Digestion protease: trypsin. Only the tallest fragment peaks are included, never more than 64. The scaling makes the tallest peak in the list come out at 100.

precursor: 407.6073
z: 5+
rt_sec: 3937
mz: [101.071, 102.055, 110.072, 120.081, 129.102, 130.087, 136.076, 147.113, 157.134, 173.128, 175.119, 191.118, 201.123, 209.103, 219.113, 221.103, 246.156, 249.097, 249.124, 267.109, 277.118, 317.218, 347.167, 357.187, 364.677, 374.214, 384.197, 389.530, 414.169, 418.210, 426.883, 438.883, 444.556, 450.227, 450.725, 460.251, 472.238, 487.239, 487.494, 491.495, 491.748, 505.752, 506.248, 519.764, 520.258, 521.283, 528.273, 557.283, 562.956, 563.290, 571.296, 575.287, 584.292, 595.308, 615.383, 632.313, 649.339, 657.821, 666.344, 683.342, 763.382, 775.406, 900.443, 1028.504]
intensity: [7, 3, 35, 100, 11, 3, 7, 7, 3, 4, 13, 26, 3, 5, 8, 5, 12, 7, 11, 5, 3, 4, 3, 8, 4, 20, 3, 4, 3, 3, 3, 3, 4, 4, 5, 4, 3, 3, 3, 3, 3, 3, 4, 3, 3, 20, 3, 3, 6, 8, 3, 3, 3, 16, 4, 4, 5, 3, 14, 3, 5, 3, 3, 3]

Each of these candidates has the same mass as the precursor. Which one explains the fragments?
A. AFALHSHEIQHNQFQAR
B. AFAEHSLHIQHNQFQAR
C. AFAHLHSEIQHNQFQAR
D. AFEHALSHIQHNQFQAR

Answer: D
Counting the matched b and y ions gives 11 for A, 12 for B, 11 for C and 15 for D.

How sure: 0.99
Peak identities: 120.081 (immonium F) | 110.072 (immonium H) | 191.118 (a2) | 521.283 (y4) | 374.214 (y3) | 175.119 (y1) | 246.156 (y2) | 249.124 (internal-FE-CO) | 357.187 (y3-NH3) | 219.113 (b2) | 563.290 (y14³⁺ iso1) | 101.071 (immonium Q) | 249.097 (internal-EH-H2O) | 562.956 (y14³⁺) | 267.109 (internal-EH) | 763.382 (y6) | 649.339 (y5) | 450.725 (y7²⁺) | 209.103 (internal-HA) | 632.313 (y5-NH3) | 173.128 (internal-LS-CO) | 683.342 (y11²⁺) | 102.055 (immonium E) | 900.443 (y7) | 277.118 (internal-FE) | 571.296 (y9²⁺) | 775.406 (y13²⁺) | 201.123 (internal-LS) | 426.883 (y10³⁺) | 1028.504 (y8)